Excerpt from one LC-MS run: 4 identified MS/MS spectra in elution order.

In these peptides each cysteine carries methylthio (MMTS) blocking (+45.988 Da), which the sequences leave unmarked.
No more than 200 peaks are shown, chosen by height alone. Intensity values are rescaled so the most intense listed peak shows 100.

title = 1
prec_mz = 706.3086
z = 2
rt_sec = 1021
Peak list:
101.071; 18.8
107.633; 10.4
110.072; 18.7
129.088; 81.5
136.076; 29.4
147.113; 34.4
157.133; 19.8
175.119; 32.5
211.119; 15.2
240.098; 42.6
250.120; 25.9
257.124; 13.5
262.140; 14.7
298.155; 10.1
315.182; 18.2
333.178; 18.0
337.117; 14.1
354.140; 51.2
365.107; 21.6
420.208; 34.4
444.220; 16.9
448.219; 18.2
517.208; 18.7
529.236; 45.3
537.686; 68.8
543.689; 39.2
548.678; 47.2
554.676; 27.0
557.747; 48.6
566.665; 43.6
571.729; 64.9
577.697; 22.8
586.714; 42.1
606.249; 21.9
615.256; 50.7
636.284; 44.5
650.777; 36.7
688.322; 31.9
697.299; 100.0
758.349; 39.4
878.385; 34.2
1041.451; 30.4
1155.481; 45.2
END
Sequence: QQNYQNSESGEK [99%]
Modifications: none
Theoretical neutral mass: 1410.6012 Da
Error: +1.1 ppm
Cleavages seen: 7 of 11
Protein: Y-box-binding protein 1 (YBX1, Q06066)
Organism: Gallus gallus
Annotation: a_1 (101.07); Y immonium (136.08); y_1 (147.11); b_2-NH3 (240.10); b_2 (257.12); y_3 (333.18); b_3-NH3 (354.14); y_4 (420.21); b_4-NH3 (517.21); y_6 (636.28); precursor-H2O^2 (697.30); y_8 (878.39); y_9 (1041.45); y_10 (1155.48)

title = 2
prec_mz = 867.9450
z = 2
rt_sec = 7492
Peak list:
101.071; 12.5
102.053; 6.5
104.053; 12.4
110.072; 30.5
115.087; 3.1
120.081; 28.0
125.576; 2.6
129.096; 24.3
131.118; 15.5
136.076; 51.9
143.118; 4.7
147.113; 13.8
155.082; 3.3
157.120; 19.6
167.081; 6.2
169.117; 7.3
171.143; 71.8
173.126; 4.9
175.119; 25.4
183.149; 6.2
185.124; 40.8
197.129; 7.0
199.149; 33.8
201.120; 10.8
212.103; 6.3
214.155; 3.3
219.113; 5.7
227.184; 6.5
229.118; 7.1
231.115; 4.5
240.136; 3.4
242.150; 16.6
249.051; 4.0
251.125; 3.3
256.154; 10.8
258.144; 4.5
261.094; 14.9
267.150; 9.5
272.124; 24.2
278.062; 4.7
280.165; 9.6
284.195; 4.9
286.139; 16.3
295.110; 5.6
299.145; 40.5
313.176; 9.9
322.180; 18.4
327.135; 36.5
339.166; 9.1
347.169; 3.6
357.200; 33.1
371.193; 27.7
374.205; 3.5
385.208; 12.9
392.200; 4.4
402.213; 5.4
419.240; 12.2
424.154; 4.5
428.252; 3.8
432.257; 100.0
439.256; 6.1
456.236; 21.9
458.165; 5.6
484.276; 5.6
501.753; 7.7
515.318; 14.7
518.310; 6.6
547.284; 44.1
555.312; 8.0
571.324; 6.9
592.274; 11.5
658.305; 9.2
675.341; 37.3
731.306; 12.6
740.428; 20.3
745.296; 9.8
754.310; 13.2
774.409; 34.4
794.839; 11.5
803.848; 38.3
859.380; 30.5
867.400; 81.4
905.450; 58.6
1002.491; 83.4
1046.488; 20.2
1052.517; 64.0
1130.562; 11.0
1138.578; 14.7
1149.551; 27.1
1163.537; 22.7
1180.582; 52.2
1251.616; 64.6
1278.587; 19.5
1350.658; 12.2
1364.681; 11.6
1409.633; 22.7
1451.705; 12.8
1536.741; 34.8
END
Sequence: VVGDLAQFMVQN[+0.9840]GLSR [99%]
Modifications: deamidation on N12
Theoretical neutral mass: 1733.8771 Da
Error: -0.9 ppm
Cleavages seen: 11 of 15
Protein: Pyruvate carboxylase (PYC, Q8JHF6)
Organism: Gallus gallus
Annotation: Q immonium (101.07); M immonium (104.05); F immonium (120.08); y_1 (175.12); internal GLS-H2O (240.14); internal GLS (258.14); internal VGD (272.12); internal GDL (286.14); internal AQF (347.17); b_4 (371.19); internal VGDL (385.21); y_4 (432.26); b_5 (484.28); y_5 (547.28); b_6 (555.31); y_6 (675.34); y_7 (774.41); y_8 (905.45); y_9 (1052.52); y_10-NH3 (1163.54); y_10 (1180.58); y_11 (1251.62); y_12 (1364.68); y_14 (1536.74)

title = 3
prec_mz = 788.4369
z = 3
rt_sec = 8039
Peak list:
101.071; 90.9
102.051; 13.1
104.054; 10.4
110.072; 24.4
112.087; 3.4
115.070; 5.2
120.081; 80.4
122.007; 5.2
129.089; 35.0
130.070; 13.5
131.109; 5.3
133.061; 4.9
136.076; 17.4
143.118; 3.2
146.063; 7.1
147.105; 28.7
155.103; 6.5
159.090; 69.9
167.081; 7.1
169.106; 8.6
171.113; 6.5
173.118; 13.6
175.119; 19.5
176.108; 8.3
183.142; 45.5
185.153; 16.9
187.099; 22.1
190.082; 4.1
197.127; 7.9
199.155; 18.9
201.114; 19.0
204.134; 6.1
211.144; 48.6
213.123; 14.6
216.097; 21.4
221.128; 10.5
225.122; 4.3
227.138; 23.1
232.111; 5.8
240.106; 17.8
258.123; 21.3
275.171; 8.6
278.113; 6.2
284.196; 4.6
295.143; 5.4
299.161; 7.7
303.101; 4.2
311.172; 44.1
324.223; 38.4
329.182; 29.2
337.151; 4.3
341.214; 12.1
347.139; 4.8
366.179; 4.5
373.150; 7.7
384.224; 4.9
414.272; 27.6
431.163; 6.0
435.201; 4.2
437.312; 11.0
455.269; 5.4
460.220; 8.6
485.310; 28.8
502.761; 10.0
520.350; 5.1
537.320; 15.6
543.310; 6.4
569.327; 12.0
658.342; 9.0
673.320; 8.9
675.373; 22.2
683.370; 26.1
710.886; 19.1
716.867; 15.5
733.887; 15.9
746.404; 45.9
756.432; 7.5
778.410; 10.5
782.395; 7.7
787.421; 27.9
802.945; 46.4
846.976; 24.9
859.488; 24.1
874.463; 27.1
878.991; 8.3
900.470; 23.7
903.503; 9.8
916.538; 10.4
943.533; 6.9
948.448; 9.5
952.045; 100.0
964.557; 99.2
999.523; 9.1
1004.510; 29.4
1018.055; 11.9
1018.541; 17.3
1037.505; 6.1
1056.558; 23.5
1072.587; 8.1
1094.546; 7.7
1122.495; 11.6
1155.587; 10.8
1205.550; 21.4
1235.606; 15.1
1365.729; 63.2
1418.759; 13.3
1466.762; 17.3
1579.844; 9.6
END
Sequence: ISQMPIILTPLHFDRDPLQK selected as M+1 [99%]
Modifications: none
Theoretical neutral mass: 2361.2879 Da
Cleavages seen: 12 of 19
Annotation: Q immonium (101.07); M immonium (104.05); H immonium (110.07); R-NH3 immonium (112.09); F immonium (120.08); y_2 (275.17); b_3-H2O (311.17); b_3 (329.18); internal SQM (347.14); internal PIIL (437.31); internal MPII (455.27); b_4 (460.22); y_4 (485.31); y_11^2 (683.37); y_12^2 (733.89); y_6 (756.43); y_14^2 (846.98); y_15^2 (903.50); y_16-NH3^2 (943.53); y_16^2 (952.05); y_8 (1018.54); y_18-H2O^2 (1072.59); y_9 (1155.59); y_11 (1365.73); y_12 (1466.76); y_13 (1579.84)

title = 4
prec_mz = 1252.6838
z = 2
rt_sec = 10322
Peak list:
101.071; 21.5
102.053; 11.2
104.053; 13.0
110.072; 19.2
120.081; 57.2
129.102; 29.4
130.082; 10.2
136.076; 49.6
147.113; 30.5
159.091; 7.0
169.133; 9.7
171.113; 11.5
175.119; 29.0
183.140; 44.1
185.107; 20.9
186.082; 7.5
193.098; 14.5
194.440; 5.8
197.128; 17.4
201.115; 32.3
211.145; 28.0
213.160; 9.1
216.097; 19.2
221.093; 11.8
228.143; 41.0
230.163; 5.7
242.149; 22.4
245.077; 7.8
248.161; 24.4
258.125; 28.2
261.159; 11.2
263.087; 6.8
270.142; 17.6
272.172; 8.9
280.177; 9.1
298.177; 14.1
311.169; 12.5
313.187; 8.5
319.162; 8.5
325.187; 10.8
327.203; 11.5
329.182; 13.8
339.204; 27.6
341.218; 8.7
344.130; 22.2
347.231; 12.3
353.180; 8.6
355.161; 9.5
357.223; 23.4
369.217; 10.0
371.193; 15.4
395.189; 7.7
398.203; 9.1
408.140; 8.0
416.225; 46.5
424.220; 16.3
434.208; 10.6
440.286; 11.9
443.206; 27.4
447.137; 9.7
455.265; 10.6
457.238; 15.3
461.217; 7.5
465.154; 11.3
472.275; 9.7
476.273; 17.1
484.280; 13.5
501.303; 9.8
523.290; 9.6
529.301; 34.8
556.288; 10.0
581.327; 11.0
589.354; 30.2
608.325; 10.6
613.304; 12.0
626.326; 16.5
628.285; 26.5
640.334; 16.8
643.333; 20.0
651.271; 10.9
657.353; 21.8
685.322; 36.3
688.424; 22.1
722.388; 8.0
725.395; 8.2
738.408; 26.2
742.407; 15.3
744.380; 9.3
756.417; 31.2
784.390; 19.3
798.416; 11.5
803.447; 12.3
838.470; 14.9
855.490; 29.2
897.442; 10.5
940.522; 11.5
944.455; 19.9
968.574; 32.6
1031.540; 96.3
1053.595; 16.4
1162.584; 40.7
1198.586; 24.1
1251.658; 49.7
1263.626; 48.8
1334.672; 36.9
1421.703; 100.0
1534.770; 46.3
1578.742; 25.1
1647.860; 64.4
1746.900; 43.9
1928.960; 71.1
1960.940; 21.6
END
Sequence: LSTNIQVVLLSATMPMDVLEVTK selected as M+2 [99%]
Modifications: none
Theoretical neutral mass: 2501.3485 Da
Cleavages seen: 17 of 22
Protein: Eukaryotic initiation factor 4A-II (EIF4A2, Q8JFP1)
Organism: Gallus gallus
Annotation: Q immonium (101.07); M immonium (104.05); y_1-H2O (129.10); y_1 (147.11); y_2 (248.16); internal TNI-H2O (311.17); internal QVV (327.20); internal TNI (329.18); internal IQV (341.22); y_3 (347.23); b_4-H2O (398.20); internal IQVV (440.29); internal TNIQ (457.24); y_4 (476.27); a_5 (501.30); b_5 (529.30); y_5 (589.35); b_6-NH3 (640.33); b_6 (657.35); internal PMDVLE (685.32); y_6 (688.42); b_7-H2O (738.41); b_7 (756.42); y_7 (803.45); b_8-NH3 (838.47); b_8 (855.49); b_9 (968.57); y_9 (1031.54); y_10 (1162.58); y_11 (1263.63); y_12 (1334.67); y_13 (1421.70); y_14 (1534.77); y_15 (1647.86); y_16 (1746.90)

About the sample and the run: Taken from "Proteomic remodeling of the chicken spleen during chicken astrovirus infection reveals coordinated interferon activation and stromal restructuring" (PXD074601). Sample: Gallus gallus. Sample conditions: strain: specific-pathogen-free White Leghorn; material: spleen; time: 4 days post-infection. Protein cleavage by trypsin. Note that the instrument was Q Exactive.